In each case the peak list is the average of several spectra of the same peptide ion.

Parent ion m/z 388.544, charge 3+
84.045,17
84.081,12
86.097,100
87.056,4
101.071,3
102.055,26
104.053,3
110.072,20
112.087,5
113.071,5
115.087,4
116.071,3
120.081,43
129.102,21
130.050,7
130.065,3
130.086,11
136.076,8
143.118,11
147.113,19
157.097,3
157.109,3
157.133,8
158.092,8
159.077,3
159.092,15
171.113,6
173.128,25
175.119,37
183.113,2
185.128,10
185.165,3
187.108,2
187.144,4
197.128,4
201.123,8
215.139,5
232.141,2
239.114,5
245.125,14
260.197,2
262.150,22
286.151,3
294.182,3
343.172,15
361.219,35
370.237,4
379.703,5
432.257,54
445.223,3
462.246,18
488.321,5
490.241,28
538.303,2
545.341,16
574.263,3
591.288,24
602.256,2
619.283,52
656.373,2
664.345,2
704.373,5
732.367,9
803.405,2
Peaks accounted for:
- y1, 175.119
- y2, 262.150
- y3, 361.219
- y4, 432.257
- y5, 545.341
- b2, 286.151
- b3, 343.172
- b4, 490.241
- b5, 619.283
- b6, 732.367
- b7, 803.405
- y1-H2O, 157.109
- y1-NH3, 158.092
- y2-NH3, 245.125
- y6-H2O, 656.373
- b5-NH3, 602.256
- a4, 462.246
- a5, 591.288
- a6, 704.373
- int AV-CO, 143.118
- int LA-CO, 157.133
- int AV, 171.113
- int LA, 185.128
- int VS, 187.108
- immonium E-H2O, 84.045
- immonium L/I, 86.097
- immonium E, 102.055
- immonium R-NH3, 112.087
- immonium F, 120.081
ID: REGFELAVSR, 0.99
Mods: none; Chemical formula: C50H82N16O16; Theoretical neutral mass: 1162.6095 Da; Matched intensity: 71%; Cleavages seen: 8 of 9; Taxon: Escherichia coli; Order not shown by the fragments: R1-E2

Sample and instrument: Sample source (organism): Escherichia coli. The method of fragmentation was HCD.